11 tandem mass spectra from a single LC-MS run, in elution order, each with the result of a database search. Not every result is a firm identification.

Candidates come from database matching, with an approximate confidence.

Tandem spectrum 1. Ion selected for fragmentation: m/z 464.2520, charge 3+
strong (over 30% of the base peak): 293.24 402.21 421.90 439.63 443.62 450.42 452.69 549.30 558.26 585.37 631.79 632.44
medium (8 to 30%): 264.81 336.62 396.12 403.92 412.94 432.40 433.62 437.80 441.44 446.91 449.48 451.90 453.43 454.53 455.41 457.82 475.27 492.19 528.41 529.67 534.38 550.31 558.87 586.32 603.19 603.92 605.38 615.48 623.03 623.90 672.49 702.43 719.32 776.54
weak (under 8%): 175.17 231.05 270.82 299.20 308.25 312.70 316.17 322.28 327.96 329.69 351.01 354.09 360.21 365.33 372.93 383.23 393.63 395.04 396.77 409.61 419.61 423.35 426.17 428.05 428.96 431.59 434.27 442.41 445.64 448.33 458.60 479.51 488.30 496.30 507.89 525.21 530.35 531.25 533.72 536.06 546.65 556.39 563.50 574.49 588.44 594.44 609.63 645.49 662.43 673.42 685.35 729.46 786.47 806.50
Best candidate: KFTDLNSPQK(cam)R 0.75
Peak assignments: [(175.17, "y1+"), (293.24, "y4++"), (336.62, "y5++"), (403.92, "b7++"), (421.90, "y10+++"), (450.42, "y7++"), (452.69, "b8++"), (475.27, "b4-NH3+"), (488.30, "y3+"), (492.19, "b4+"), (558.26, "y9++"), (585.37, "y4+"), (586.32, "y4+ 13C"), (605.38, "b5+"), (631.79, "y10++"), (672.49, "y5+"), (673.42, "y5+ 13C"), (719.32, "b6+"), (786.47, "y6+"), (806.50, "b7+")]

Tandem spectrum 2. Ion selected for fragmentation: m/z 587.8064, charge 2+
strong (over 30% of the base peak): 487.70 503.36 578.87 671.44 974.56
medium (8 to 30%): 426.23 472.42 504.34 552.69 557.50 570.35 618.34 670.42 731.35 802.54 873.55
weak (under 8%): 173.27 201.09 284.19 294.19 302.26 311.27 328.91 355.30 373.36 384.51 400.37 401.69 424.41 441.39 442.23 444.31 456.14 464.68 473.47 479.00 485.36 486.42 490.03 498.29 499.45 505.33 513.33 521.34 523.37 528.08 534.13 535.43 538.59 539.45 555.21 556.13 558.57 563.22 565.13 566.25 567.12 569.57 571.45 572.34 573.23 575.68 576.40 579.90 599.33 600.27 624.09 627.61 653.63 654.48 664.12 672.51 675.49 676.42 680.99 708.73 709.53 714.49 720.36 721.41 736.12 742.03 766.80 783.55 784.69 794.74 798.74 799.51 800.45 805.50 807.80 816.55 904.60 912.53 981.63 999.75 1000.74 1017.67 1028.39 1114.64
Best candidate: TVTAAINNDGAK 0.99
Peak assignments: [(173.27, "a2+"), (284.19, "b3-H2O+"), (302.26, "b3+"), (355.30, "b4-H2O+"), (426.23, "b5-H2O+"), (444.31, "b5+"), (487.70, "y10++"), (504.34, "y5+"), (505.33, "y5+ 13C"), (539.45, "b6-H2O+"), (557.50, "b6+"), (558.57, "b6+ 13C"), (578.87, "precursor-H2O++"), (618.34, "y6+"), (671.44, "b7+"), (672.51, "b7+ 13C"), (731.35, "y7+"), (802.54, "y8+"), (873.55, "y9+"), (974.56, "y10+")]

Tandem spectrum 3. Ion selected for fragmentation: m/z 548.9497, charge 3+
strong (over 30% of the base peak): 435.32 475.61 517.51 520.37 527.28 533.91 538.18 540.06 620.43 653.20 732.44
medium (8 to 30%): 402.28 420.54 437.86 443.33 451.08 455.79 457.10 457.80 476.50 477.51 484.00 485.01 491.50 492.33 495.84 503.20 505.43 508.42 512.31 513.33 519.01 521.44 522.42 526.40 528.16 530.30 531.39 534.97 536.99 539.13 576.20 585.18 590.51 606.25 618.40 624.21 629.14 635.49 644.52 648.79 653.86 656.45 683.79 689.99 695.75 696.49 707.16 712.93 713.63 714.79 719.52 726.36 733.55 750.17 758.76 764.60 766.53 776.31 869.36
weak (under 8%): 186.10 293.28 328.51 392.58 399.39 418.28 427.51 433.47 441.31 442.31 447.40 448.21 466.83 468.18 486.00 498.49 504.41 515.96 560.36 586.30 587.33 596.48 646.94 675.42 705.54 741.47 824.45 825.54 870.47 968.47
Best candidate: GYK(cam)AEGLHGDITQAK 0.50; alternatively GYKAE(cam)GLHGDITQAK 0.15; alternatively (cam)-GYKAEGLHGDITQAK 0.10
The peaks do not settle the modification site.
Peak assignments for the first candidate: [(435.32, "y8++"), (447.40, "y4+"), (475.61, "y13+++"), (520.37, "y10++"), (560.36, "y5+"), (606.25, "b5+"), (620.43, "y12++"), (675.42, "y6+"), (712.93, "y13++"), (732.44, "y7+"), (733.55, "y7+ 13C"), (750.17, "b14++"), (776.31, "b7+"), (869.36, "y8+"), (870.47, "y8+ 13C")]

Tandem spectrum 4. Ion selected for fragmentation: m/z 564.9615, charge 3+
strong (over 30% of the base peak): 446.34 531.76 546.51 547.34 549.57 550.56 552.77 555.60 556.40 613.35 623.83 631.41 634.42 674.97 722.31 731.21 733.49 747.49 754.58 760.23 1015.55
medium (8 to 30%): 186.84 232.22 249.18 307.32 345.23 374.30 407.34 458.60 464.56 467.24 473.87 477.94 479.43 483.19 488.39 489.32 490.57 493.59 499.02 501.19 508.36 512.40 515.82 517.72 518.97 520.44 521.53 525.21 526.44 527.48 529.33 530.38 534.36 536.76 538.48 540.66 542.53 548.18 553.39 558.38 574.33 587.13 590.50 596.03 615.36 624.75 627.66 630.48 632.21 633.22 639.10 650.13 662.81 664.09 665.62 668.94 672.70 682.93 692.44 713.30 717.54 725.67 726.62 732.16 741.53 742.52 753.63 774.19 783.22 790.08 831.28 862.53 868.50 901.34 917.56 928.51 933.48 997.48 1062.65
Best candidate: K(cam)WYVIDAEGQTLGR 0.35; alternatively (cam)-KWYVIDAEGQTLGR 0.30
The peaks do not settle the modification site.
Peak assignments for the first candidate: [(186.84, "b2++"), (232.22, "y2+"), (345.23, "y3+"), (374.30, "b5++"), (446.34, "y4+"), (467.24, "b7++"), (473.87, "y9++"), (530.38, "y10++"), (531.76, "b8++"), (574.33, "y5+"), (631.41, "y6+"), (634.42, "b4+"), (674.97, "b11++"), (731.21, "b12++"), (747.49, "b5+"), (754.58, "y13++"), (760.23, "b13++"), (862.53, "b6+"), (933.48, "b7+"), (1062.65, "b8+")]

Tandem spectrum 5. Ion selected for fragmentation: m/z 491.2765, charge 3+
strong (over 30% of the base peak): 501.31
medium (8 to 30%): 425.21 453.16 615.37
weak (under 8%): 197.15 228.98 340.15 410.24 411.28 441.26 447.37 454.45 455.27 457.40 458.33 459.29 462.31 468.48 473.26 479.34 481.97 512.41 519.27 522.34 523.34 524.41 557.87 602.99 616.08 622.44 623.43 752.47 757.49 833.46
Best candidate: EIDIPASK(cam)VPAFK 0.55; alternatively EIDIPASKVPAFK(cam) 0.10
The peaks do not settle the modification site.
Peak assignments for the first candidate: [(453.16, "b4-H2O+ or y8++"), (462.31, "y4+"), (501.31, "y9++"), (557.87, "y10++"), (615.37, "y11++")]

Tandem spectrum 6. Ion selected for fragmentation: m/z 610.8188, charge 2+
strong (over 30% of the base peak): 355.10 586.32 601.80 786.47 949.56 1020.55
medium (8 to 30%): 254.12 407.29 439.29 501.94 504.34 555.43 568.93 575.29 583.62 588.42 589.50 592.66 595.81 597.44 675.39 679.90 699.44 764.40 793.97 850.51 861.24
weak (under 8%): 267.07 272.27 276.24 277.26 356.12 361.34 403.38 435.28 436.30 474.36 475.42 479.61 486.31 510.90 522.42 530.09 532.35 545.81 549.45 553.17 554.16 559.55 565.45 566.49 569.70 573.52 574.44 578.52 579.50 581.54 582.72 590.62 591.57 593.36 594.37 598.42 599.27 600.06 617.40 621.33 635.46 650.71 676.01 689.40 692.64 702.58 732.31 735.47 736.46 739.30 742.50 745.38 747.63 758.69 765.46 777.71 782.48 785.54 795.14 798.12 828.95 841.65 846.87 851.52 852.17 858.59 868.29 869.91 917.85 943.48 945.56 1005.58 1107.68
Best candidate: LSAYSIFYTR 0.99
Peak assignments: [(254.12, "b3-H2O+"), (272.27, "b3+"), (276.24, "y2+"), (407.29, "a4+"), (435.28, "b4+"), (439.29, "y3+"), (501.94, "y8-H2O++"), (504.34, "b5-H2O+"), (586.32, "y4+"), (601.80, "precursor-H2O++"), (617.40, "b6-H2O+"), (635.46, "b6+"), (699.44, "y5+"), (764.40, "b7-H2O+"), (765.46, "b7-H2O+ 13C"), (782.48, "b7+"), (786.47, "y6+"), (945.56, "b8+"), (949.56, "y7+"), (1020.55, "y8+"), (1107.68, "y9+")]

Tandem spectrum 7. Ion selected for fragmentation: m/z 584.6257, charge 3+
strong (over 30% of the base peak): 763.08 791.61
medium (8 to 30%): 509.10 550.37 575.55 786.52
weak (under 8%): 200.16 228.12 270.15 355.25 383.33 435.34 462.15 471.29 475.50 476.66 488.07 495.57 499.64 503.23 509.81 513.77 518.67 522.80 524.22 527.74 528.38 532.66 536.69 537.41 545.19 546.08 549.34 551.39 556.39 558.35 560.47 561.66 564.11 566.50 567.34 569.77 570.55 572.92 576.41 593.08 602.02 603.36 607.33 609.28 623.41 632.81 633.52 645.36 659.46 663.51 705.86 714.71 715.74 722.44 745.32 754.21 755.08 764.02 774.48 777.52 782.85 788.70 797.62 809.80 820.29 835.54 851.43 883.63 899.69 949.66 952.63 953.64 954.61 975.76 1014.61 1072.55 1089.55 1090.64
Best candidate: (cam)-IGPYDKDENIDFLR 0.70
Peak assignments: [(228.12, "b2+"), (435.34, "y3+"), (509.10, "y12+++"), (550.37, "y4+"), (551.39, "y4+ 13C"), (575.55, "y9++"), (602.02, "b10++"), (603.36, "b5+"), (632.81, "y10++"), (645.36, "y5-H2O+"), (663.51, "y5+"), (763.08, "y12++"), (791.61, "y13++"), (1089.55, "b9+"), (1090.64, "b9+ 13C")]

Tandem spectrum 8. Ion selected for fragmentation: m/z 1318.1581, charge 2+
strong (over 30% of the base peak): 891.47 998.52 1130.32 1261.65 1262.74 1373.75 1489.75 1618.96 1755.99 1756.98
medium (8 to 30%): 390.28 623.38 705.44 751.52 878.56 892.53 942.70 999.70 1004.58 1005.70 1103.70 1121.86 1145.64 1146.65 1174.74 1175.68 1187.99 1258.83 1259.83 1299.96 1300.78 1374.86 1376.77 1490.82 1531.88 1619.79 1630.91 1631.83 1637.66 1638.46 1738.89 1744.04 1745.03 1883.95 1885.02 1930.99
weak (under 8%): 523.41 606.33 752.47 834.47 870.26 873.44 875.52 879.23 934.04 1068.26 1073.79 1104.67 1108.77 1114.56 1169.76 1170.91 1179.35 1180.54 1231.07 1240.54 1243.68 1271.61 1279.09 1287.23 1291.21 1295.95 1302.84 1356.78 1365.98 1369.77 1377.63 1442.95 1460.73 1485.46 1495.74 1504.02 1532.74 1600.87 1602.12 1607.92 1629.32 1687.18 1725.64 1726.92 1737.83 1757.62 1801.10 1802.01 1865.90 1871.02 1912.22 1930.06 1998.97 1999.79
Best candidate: FLDLFDKHELDSAVIGEVTDTNR via the M+1 peak 0.99
Peak assignments: [(390.28, "y3+"), (606.33, "y5+"), (705.44, "y6+"), (751.52, "b6+"), (752.47, "b6+ 13C"), (834.47, "y7+"), (873.44, "y8-H2O+"), (878.56, "y16++"), (891.47, "y8+"), (892.53, "y8+ 13C"), (942.70, "y17++"), (998.52, "b8-H2O+"), (999.70, "b8-H2O+ 13C"), (1004.58, "y9+"), (1005.70, "y9+ 13C"), (1073.79, "y19++"), (1103.70, "y10+"), (1104.67, "y10+ 13C"), (1130.32, "y20++"), (1145.64, "b9+"), (1146.65, "b9+ 13C"), (1174.74, "y11+"), (1175.68, "y11+ 13C"), (1187.99, "y21++"), (1243.68, "y12-H2O+"), (1258.83, "b10+"), (1261.65, "y12+"), (1262.74, "y12+ 13C"), (1356.78, "b11-NH3+"), (1373.75, "b11+"), (1374.86, "b11+ 13C"), (1376.77, "y13+"), (1377.63, "y13+ 13C"), (1460.73, "b12+"), (1489.75, "y14+"), (1490.82, "y14+ 13C"), (1531.88, "b13+"), (1532.74, "b13+ 13C"), (1600.87, "y15-H2O+"), (1618.96, "y15+"), (1619.79, "y15+ 13C"), (1630.91, "b14+"), (1631.83, "b14+ 13C"), (1726.92, "b15-NH3+"), (1737.83, "y16-H2O+"), (1738.89, "y16-NH3+"), (1744.04, "b15+"), (1745.03, "b15+ 13C"), (1755.99, "y16+"), (1756.98, "y16+ 13C"), (1801.10, "b16+"), (1802.01, "b16+ 13C"), (1883.95, "y17+"), (1885.02, "y17+ 13C"), (1930.06, "b17+"), (1998.97, "y18+"), (1999.79, "y18+ 13C")]

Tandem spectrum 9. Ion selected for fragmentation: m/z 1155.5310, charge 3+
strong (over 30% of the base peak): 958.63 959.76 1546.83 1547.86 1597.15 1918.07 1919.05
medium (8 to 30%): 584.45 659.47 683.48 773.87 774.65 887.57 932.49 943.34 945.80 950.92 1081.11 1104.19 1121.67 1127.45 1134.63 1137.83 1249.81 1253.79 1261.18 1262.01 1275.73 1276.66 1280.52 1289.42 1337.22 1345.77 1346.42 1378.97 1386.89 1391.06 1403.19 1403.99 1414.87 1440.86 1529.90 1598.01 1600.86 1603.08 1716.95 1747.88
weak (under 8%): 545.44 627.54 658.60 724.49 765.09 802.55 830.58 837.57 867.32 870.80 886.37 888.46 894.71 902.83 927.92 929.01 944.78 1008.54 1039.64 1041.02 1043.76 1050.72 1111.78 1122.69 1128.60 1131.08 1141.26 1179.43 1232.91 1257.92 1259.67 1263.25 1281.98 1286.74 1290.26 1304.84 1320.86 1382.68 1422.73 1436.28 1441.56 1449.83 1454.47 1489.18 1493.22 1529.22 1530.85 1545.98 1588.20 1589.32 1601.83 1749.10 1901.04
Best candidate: MQGYNVLHPMGWDAFGLPAEQYALDTGNDPR via the M+1 peak 0.20; alternatively MQGYN(deam)VLHPMGWDAFGLPAEQYALDTGNDPR 0.15
Either deamidation, or the instrument picked a heavier isotope.
Peak assignments for the first candidate: [(659.47, "y6+"), (830.58, "y15++"), (887.57, "y8+"), (888.46, "y8+ 13C"), (932.49, "y17++"), (958.63, "y9+"), (959.76, "b17++"), (1043.76, "b19++"), (1121.67, "y10+"), (1122.69, "y10+ 13C"), (1249.81, "y11+"), (1253.79, "b22++"), (1261.18, "y23++"), (1289.42, "b23++"), (1345.77, "b24++"), (1403.19, "b25++"), (1414.87, "b12+"), (1449.83, "y13+"), (1529.90, "b13+"), (1530.85, "b13+ 13C"), (1546.83, "y14+"), (1547.86, "y14+ 13C"), (1597.15, "b29++"), (1600.86, "b14+"), (1601.83, "b14+ 13C"), (1603.08, "y29++"), (1716.95, "y16+"), (1747.88, "b15+"), (1901.04, "b17-NH3+"), (1918.07, "b17+"), (1919.05, "b17+ 13C")]

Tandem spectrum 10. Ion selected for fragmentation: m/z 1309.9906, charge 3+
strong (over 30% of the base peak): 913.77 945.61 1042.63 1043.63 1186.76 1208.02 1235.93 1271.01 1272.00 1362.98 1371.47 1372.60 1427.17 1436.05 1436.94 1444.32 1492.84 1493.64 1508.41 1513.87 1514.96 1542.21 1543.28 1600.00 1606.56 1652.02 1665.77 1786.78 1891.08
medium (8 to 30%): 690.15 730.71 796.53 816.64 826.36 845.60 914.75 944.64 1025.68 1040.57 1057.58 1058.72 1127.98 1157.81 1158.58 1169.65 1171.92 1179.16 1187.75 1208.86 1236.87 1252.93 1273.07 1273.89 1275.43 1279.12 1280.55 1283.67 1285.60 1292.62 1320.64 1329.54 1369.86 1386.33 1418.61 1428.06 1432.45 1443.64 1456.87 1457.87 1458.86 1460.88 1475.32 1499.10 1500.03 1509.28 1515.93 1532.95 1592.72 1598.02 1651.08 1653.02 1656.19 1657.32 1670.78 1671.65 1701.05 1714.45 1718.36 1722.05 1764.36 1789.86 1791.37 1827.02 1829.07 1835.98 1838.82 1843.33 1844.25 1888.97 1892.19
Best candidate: KIDEIMDVLESNAN(deam)SEVFELHGSVIDEPVEIQSIK 0.60; alternatively KIDEIMDVLESN(deam)ANSEVFELHGSVIDEPVEIQSIK 0.25
The peaks do not settle the modification site.
Peak assignments for the first candidate: [(816.64, "y7+"), (845.60, "b7+"), (913.77, "y8+"), (914.75, "y8+ 13C"), (944.64, "b8+"), (1025.68, "y9-NH3+"), (1040.57, "b9-NH3+"), (1042.63, "y9+"), (1043.63, "y9+ 13C"), (1057.58, "b9+"), (1157.81, "y10+"), (1186.76, "b10+"), (1187.75, "b10+ 13C"), (1208.02, "b21++"), (1235.93, "y22++"), (1271.01, "y11+"), (1272.00, "y11+ 13C"), (1280.55, "b23++"), (1369.86, "y12+"), (1386.33, "b25++"), (1456.87, "y13+"), (1457.87, "y13+ 13C"), (1492.84, "y27++"), (1508.41, "b27++"), (1513.87, "y14+"), (1514.96, "y14+ 13C"), (1542.21, "y28++"), (1600.00, "y29++"), (1606.56, "b29++"), (1651.08, "y15+"), (1665.77, "y30++"), (1670.78, "b30++"), (1722.05, "y31++"), (1786.78, "y32++"), (1789.86, "b16+"), (1791.37, "b32++"), (1888.97, "b17+")]

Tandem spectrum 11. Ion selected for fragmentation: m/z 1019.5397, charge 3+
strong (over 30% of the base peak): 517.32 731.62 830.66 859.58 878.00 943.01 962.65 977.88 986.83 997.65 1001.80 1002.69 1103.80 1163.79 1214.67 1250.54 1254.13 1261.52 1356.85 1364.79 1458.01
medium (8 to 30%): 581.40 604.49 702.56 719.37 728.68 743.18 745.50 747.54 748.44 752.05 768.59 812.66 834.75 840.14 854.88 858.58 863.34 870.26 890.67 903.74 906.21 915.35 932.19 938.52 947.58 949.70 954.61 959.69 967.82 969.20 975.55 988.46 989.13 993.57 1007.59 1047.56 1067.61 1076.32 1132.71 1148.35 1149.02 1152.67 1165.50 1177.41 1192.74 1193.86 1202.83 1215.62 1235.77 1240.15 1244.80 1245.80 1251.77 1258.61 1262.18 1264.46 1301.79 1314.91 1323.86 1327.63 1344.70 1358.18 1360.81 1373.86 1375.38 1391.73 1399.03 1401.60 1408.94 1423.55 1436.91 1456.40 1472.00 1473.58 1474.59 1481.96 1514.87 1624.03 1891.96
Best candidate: LVVVGGGYIGSELGTAFANFGSEVTILEGAK via the M+1 peak 0.55
Peak assignments: [(517.32, "y5+"), (731.62, "y7+"), (745.50, "b8+"), (812.66, "y8-H2O+"), (830.66, "y8+"), (858.58, "b9+"), (878.00, "y17++"), (903.74, "b19++"), (959.69, "y9+"), (1103.80, "y11+"), (1244.80, "b13+"), (1245.80, "b13+ 13C"), (1250.54, "y12+"), (1261.52, "b26-H2O++"), (1301.79, "b14+"), (1364.79, "y13+"), (1472.00, "y30++")]

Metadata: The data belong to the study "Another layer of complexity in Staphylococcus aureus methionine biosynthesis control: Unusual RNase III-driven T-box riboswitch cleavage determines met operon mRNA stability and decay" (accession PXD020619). The sample analysed here came from Staphylococcus aureus subsp. aureus str. Newman. Experimental condition: strain: Newman; material: cells; medium: chemically defined medium without methionine; treatment: methionine addition after methionine deprivation; dose: 10 mM methionine; time: 240 min after methionine addition; method: Orbitrap Elite, label-free. Digestion: trypsin. Fragmented by CID. Expect fragment mass errors of up to 0.5 m/z.